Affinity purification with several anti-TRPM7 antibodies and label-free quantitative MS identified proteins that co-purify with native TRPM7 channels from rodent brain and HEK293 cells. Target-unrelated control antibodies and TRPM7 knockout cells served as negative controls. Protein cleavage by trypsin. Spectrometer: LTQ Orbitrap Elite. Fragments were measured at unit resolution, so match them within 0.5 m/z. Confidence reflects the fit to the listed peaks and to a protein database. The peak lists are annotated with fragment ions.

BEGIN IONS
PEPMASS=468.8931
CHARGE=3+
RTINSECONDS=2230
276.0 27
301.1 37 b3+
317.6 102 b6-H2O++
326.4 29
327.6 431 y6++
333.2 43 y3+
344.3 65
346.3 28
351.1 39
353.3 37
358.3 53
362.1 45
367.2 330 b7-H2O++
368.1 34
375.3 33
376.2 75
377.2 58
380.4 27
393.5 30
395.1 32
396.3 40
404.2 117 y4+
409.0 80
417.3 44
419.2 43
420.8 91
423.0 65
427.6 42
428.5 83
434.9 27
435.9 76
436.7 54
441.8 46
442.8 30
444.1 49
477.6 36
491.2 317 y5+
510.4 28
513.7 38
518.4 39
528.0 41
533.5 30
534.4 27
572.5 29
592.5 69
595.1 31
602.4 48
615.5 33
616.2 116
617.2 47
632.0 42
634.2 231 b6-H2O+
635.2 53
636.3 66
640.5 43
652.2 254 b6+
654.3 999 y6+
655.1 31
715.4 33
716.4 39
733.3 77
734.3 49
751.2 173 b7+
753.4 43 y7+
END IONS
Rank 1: ANDYSTVYSASVK
Probability correct: 0.99
Also possible: -
PTMs: none; Chemical formula: C61H93N15O23; Monoisotopic mass: 1403.6569 Da; Explained intensity: 56%; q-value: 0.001; Observed mass: 1403.657 Da